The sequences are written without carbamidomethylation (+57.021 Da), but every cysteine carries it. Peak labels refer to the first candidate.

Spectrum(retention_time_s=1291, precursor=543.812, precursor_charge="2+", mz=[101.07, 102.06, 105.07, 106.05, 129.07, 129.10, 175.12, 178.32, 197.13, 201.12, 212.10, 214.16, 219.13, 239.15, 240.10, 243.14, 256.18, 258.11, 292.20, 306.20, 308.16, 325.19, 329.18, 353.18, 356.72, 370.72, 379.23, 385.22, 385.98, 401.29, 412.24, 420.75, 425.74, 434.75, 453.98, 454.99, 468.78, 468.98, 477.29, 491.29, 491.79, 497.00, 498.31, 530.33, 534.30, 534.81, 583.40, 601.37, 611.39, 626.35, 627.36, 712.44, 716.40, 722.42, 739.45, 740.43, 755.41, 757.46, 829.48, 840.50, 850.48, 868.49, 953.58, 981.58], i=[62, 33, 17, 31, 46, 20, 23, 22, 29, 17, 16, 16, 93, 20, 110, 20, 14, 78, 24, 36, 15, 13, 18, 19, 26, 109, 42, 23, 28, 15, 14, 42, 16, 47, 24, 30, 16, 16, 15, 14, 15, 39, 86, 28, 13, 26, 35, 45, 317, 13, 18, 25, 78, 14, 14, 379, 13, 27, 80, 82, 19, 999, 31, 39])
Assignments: 106.05: y1 +S, 219.13: y2 +I, 256.18: b2 +VR, 385.22: b3 +E, 498.31: b4 +L, 611.39: b5 +L, 306.20: b5^2+, 740.43: b6 +E, 370.72: b6^2+, 868.49: b7 +Q, 434.75: b7^2+, 981.58: b8 +I, 491.29: b8^2+, 201.12: y2-H2O, 329.18: y3-H2O, 239.15: b2-NH3, 722.42: b6-H2O, 850.48: b7-H2O, 425.74: b7-H2O^2+, 583.40: a5, 712.44: a6, 840.50: a7, 953.58: a8, 534.81: p-H2O^2+, 240.10: int EQ-H2O, 243.14: int EL, 258.11: int EQ, 101.07: Q immonium, 102.06: E immonium, 491.79: b8^2+ M+1
First choice: VRELLEQIS
ID confidence: 99%
PTMs: none | Theoretical neutral mass: 1085.6081 Da | Share of listed intensity explained: 76% | From protein: Cell growth-regulating nucleolar protein (LYAR, Q9NX58) | Protein positions: 94-102 | Taxon: Homo sapiens | Observed mass: 1085.609 Da | Specificity: one end was not made by the enzyme | Order not shown by the fragments: V1-R2

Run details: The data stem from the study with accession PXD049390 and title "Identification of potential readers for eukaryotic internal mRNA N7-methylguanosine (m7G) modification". The biological material was derived from Homo sapiens. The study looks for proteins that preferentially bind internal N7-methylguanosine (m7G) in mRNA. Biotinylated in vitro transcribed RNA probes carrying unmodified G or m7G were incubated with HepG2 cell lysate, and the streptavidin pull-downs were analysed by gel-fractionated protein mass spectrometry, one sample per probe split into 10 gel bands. Recorded for this sample: strain: HepG2; material: cell lysate; extract: biotinylated RNA probe streptavidin pull-down; fraction: gel band 05. Protein cleavage by trypsin. Instrument used: Orbitrap Fusion Lumos.